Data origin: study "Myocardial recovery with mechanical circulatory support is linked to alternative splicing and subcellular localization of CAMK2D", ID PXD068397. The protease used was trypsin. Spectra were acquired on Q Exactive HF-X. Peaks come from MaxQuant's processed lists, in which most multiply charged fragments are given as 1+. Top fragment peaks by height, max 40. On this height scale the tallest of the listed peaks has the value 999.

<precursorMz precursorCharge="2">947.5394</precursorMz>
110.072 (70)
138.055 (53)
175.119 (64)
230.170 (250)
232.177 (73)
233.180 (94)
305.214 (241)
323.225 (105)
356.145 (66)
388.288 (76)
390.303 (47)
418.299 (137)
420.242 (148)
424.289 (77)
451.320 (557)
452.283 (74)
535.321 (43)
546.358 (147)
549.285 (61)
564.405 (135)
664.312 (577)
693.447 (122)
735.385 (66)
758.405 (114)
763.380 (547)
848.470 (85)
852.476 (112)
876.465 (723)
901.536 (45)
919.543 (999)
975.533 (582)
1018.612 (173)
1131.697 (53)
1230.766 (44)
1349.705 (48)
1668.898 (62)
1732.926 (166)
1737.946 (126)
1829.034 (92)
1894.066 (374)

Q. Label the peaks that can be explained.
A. y1 +K(tmtpro) = 451.320, y2 +I = 564.405, y3 +E = 693.447, y5 +PE = 919.543, y6 +V = 1018.612, y7 +I = 1131.697, y8 +V = 1230.766, b1 +(tmtpro)-D = 420.242, b2 +E = 549.285, b3 +N(deam) = 664.312, b4 +V = 763.380, b5 +I = 876.465, b6 +V = 975.533, y5-H2O = 901.536, a4 = 735.385, a5 = 848.470, prec = 1894.066, PEE internal = 356.145, whole tag = 305.214

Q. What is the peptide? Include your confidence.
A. (tmtpro)-DEN(deam)VIVPEEIK(tmtpro) (confidence 0.99)

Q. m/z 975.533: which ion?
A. Identity of m/z 975.533: b6 - the first 6 residues (DENVIV), charge 1+.

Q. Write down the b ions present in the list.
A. b1, b2, b3, b4, b5 and b6.